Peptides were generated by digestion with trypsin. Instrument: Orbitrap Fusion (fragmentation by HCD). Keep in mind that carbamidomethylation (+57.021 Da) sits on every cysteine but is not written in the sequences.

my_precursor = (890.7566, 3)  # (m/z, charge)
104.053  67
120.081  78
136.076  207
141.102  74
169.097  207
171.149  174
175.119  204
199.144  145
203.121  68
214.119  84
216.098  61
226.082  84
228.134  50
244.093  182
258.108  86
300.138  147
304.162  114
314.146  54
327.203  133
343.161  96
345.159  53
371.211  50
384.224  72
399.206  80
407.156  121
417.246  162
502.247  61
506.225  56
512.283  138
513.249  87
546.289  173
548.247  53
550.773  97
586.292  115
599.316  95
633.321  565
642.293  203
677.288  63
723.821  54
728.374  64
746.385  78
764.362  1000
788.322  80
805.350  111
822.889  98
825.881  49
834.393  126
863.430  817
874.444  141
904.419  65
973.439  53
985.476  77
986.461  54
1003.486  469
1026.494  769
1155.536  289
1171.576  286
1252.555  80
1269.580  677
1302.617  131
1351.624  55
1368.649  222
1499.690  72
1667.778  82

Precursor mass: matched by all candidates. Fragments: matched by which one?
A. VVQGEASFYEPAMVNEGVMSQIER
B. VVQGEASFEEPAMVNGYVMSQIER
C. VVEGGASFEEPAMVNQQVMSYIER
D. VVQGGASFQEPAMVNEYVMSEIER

It's D: VVQGGASFQEPAMVNEYVMSEIER. b and y ion matches: 6 for A, 7 for B, 5 for C and 24 for D.

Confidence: 0.99
What each peak is:
mz,ion
104.053,imm. M
120.081,imm. F
136.076,imm. Y
141.102,internal-PA-CO
169.097,internal-PA
171.149,a2
175.119,y1
199.144,b2
214.119,internal-VN
216.098,internal-GAS
226.082,internal-NE-H2O
228.134,internal-VQ
244.093,internal-NE
258.108,internal-QE
300.138,internal-PAM
304.162,y2
314.146,internal-QGGA
327.203,b3
343.161,internal-VNE
345.159,internal-MVN
384.224,b4
399.206,internal-PAMV
407.156,internal-NEY
417.246,y3
506.225,internal-VNEY
512.283,b6
513.249,internal-PAMVN
546.289,y4
599.316,b7
633.321,y5
642.293,internal-PAMVNE
728.374,b8-H2O
746.385,b8
764.362,y6
825.881,y14-NH3²⁺
834.393,y14²⁺
863.430,y7
874.444,b9
985.476,b10-H2O
986.461,b10-NH3
1003.486,b10
1026.494,y8
1155.536,y9
1171.576,b12
1252.555,y10-NH3
1269.580,y10
1302.617,b13
1351.624,y11-NH3
1368.649,y11
1499.690,y12
1667.778,y14